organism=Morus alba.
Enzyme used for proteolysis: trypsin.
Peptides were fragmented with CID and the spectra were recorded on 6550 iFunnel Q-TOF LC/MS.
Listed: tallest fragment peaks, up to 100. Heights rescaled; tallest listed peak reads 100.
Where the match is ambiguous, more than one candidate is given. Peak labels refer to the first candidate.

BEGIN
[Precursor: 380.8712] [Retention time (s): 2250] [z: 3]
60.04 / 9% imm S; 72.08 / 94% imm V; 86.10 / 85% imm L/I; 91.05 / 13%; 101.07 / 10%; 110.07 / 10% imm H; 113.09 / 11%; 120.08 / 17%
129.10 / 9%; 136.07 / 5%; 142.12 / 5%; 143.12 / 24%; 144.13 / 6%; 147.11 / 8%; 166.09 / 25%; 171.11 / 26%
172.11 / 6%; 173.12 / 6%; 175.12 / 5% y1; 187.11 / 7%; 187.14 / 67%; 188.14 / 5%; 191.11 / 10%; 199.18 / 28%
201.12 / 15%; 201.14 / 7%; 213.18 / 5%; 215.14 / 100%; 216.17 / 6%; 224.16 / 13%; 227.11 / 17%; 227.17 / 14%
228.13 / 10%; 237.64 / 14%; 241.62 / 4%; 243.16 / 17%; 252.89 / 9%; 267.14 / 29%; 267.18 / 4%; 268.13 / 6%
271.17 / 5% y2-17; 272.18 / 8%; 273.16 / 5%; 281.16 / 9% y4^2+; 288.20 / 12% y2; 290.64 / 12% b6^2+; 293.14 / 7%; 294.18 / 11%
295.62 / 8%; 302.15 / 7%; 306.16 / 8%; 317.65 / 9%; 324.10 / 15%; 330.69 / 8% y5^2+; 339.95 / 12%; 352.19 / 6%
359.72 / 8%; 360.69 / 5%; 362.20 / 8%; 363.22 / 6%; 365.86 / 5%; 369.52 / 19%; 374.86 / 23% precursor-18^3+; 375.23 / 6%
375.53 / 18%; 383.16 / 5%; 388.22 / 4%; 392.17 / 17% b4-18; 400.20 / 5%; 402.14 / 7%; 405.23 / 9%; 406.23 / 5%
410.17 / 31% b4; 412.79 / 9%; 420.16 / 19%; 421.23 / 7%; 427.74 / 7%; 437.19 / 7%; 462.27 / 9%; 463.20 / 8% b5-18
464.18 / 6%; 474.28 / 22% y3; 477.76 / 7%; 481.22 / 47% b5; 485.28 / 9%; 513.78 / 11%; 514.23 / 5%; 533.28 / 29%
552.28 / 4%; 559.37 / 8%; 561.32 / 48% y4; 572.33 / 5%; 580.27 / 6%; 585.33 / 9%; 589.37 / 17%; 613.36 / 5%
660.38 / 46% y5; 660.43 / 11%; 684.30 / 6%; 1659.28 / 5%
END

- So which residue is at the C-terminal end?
  Arginine, R.

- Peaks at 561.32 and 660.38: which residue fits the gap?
  That is a gap of 99.06, so it matches valine (V) (residue mass 99.07).

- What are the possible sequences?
  - HGNTAVSWIR, probability 0.99

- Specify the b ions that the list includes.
  b4, b5 and b6.

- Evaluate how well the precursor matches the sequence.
  The mass error is +7.2 ppm, as the calculated m/z is 380.8685.